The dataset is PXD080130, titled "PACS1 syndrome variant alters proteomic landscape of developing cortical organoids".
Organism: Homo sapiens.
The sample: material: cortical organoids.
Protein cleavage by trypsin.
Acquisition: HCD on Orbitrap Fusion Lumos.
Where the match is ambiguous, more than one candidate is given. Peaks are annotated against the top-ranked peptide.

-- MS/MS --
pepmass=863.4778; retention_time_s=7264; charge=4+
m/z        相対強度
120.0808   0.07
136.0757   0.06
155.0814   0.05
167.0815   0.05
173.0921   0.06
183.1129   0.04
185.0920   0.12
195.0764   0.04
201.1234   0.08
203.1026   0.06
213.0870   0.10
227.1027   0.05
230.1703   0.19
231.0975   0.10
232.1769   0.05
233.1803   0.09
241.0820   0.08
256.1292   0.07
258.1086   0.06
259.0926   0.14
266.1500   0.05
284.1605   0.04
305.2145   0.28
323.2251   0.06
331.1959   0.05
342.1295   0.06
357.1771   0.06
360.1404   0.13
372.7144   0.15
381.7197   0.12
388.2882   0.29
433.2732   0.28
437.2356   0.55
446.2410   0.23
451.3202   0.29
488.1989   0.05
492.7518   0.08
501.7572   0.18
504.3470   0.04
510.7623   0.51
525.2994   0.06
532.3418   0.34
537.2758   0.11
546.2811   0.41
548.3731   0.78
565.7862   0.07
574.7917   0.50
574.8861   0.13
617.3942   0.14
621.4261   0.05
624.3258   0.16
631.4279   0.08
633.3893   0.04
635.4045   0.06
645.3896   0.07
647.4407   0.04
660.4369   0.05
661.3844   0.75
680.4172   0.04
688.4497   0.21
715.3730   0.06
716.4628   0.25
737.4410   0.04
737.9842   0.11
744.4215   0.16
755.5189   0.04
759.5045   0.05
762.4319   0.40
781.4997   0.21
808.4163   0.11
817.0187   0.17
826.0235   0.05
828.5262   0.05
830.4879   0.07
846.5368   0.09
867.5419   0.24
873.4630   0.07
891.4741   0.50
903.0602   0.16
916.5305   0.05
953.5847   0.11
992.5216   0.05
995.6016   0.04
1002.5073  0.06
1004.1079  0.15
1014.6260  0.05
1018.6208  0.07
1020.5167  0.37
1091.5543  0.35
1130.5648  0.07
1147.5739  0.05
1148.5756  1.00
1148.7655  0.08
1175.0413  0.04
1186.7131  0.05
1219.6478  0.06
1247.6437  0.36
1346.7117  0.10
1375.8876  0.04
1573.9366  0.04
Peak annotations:
b_8: 1148.5756
y_2: 548.3731
b_3: 661.3844
b_5: 891.4741
b_4: 762.4319
b_6: 1020.5167
b_9: 1247.6437
b_7: 1091.5543
b_2: 532.3418
y_1: 451.3202
b_1: 433.2732
whole tag: 305.2145
y_4-98: 716.4628
y_11-98^2: 867.5419
y_7-98^2: 688.4497
y_9-98^2: 781.4997
y_10-98^2: 817.0187
b_4-18: 744.4215
y_12-98^2: 903.0602
y_14-98^2: 1004.1079
EE internal: 259.0926
y_3-98: 617.3942
ETE internal: 360.1404
y_5-98^2: 574.8861
TT-18 internal: 185.0920
y_8-98^2: 737.9842
y_13-98^2: 953.5847
ET-18 internal: 213.0870
ET internal: 231.0975
b_10: 1346.7117
VT internal: 201.1234
y_5-98: 1148.7655
y_6-98^2: 631.4279
EE-18 internal: 241.0820
b_5-18: 873.4630
b_8-18: 1130.5648
y_9^2: 830.4879
TT internal: 203.1026
EAG internal: 258.1086
ETE-18 internal: 342.1295
a_9: 1219.6478
EAGV internal: 357.1771
b_6-18: 1002.5073
y_3: 715.3730
TA internal: 173.0921
NLK[TMTpro] internal: 660.4369
y_11^2: 916.5305
VNLK[TMTpro] internal: 759.5045
TA-18 internal: 155.0814
a_6: 992.5216
a_2: 504.3470
y_7-98: 1375.8876
y_7^2: 737.4410
a_3: 633.3893
VT-18 internal: 183.1129
y_6^2: 680.4172
Top hit: [TMTpro]-QVETEEAGVVTTATASVNLK[TMTpro]VS[Phospho]PK[TMTpro] (confident, 99%)
Modifications: a TMTpro tag on the N-terminus, a TMTpro tag on K20, phosphorylation on S22 and a TMTpro tag on K24
Chemical formula: C129[13C]21H256N31[15N]6O51P
Theoretical neutral mass: 3449.8840 Da
Matched intensity: 66%
Bonds covered: 17 of 23
Protein match: PC4 and SFRS1-interacting protein (PSIP1, O75475)
Protein positions: 156-179
Protein's organism: Homo sapiens